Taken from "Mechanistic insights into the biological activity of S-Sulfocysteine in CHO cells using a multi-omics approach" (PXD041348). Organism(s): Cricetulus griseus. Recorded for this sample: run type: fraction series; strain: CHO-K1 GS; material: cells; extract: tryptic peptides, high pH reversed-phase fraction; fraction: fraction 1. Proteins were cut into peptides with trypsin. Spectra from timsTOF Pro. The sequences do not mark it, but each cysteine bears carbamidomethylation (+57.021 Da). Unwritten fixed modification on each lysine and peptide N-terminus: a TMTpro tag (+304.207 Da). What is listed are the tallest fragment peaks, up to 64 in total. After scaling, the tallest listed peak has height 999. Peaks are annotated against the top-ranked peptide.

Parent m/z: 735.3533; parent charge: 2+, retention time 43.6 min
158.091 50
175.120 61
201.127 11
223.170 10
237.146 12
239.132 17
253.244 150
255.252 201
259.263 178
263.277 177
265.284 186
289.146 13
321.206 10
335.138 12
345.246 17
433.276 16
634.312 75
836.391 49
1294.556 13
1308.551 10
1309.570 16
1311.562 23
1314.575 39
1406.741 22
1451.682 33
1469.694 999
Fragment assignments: 158.091 (y1-NH3) | 175.120 (y1) | 433.276 (b1) | 634.312 (y6) | 836.391 (b5) | 1469.694 (p)
Best match: QCGADSLSGDR
Estimated probability: 75%
Other possibilities: none in contention
Measured neutral mass: 1468.692 Da